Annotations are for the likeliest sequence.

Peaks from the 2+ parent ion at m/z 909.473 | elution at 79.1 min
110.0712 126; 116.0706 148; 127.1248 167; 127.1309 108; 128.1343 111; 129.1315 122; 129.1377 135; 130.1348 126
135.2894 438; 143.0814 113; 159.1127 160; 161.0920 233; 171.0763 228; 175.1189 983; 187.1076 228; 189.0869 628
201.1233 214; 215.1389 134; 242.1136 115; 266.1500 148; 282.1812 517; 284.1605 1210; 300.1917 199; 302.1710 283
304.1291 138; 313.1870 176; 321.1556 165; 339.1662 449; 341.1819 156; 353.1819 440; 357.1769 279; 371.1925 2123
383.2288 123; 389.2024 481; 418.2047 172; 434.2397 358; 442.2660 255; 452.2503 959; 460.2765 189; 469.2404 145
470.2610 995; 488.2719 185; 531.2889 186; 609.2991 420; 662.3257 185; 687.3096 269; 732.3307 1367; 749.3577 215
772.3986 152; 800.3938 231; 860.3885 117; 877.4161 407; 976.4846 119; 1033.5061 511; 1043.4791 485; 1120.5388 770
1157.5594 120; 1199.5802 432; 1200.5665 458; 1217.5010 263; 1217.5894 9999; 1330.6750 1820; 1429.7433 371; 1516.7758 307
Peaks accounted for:
y10 1217.5894
b4-H2O 371.1925
y11 1330.6750
y5-NH3 732.3307
b3-H2O 284.1605
b5-H2O 470.2610
y1 175.1189
y9 1120.5388
b2 189.0869
LSV-H2O internal 282.1812
y8 1033.5061
b4 389.2024
y10-NH3 1200.5665
y10-H2O 1199.5802
y10++ 609.2991
y6 877.4161
y12 1429.7433
y13 1516.7758
b3 302.1710
IQD internal 357.1769
PSGVQW[+31.9898] internal 687.3096
a2 161.0920
SV internal 187.1076
b2-H2O 171.0763
y5 749.3577
LS internal 201.1233
LSV internal 300.1917
a5 460.2765
y4 531.2889
b5 488.2719
y3 418.2047
SV-CO internal 159.1127
PSGV internal 341.1819
PSGVQ internal 469.2404
TL internal 215.1389
y7 976.4846
y6-NH3 860.3885
PSG internal 242.1136
Assignment: STLSVIPSGVQW[+31.9898]IQDR, probability 0.90
Chemical formula: C79H128N22O27
Bonds covered: 13 of 15
Precursor neutral mass: 1816.931 Da

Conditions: The study covers Acyrthosiphon pisum and Mus musculus. Recorded for this sample: material: tissue membrane protein fraction (pooled TMT mix of six tissues); tmt channels: kidney, heart, brain, liver, brown adipose tissue, white adipose tissue (2 replicates each), tissue mixture; extract: SDC-ACE enriched de-palmitoylated peptides; method: TMTpro labelling, high pH RP fractionation, Orbitrap Exploris 480, HCD; fraction: high pH fraction 02. Proteins were digested with trypsin. Acquired with HCD fragmentation.